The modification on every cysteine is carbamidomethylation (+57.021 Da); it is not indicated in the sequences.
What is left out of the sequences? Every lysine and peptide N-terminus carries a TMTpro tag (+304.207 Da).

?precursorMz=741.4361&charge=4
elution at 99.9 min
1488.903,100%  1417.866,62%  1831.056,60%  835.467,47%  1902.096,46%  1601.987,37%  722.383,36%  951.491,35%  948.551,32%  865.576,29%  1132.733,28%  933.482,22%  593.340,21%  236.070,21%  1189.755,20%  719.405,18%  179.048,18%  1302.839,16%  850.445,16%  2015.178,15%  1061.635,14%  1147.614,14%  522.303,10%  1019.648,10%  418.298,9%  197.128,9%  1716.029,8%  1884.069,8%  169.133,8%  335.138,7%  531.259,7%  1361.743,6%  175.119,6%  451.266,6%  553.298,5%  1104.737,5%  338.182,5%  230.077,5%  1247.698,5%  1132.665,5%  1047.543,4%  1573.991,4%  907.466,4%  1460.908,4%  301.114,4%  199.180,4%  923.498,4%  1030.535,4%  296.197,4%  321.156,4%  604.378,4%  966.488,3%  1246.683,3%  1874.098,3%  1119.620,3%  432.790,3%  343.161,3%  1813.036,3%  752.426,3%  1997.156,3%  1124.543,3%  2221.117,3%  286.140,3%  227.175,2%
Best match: QKPGIGLDAINDALLLEAAIYR
Conf.: firm, 99%
Modified residues: only the fixed ones; Molecular formula: C122[13C]14H226N30[15N]4O38; Precursor error: +0.2 ppm; Bonds covered: 19 of 21; Measured neutral mass: 2961.715 Da; Peptide ends: one end was not made by the enzyme
Fragment ions: 175.119 -> y1+; 338.182 -> y2+; 451.266 -> y3+; 522.303 -> y4+; 593.340 -> y5+; 722.383 -> y6+; 835.467 -> y7+; 948.551 -> y8+; 1061.635 -> y9+; 1132.665 -> y10+; 1247.698 -> y11+; 1361.743 -> y12+; 865.576 -> b2+; 1019.648 -> b4+; 1132.733 -> b5+; 1189.755 -> b6+; 1302.839 -> b7+; 1417.866 -> b8+; 1488.903 -> b9+; 1601.987 -> b10+; 1716.029 -> b11+; 1831.056 -> b12+; 1902.096 -> b13+; 2015.178 -> b14+; 321.156 -> y2-NH3+; 1813.036 -> b12-H2O+; 1884.069 -> b13-H2O+; 1997.156 -> b14-H2O+; 1104.737 -> a5+; 1460.908 -> a9+; 1573.991 -> a10+; 1874.098 -> a13+; 199.180 -> int LL-CO; 227.175 -> int LL; 230.077 -> int ND; 286.140 -> int GLD; 301.114 -> int NDA; 343.161 -> int IND; 553.298 -> int PGIGLD

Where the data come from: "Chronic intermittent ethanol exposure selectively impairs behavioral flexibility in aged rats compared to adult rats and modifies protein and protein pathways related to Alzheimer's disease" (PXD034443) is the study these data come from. Sample source (organism): Rattus norvegicus. Sample conditions: material: hippocampus; time: aged (70 weeks old at start); tmt mix: ethanol gavage and water gavage rats; fraction: 10. The proteins underwent trypsin digestion. Measurements were performed with Q Exactive HF as the instrument.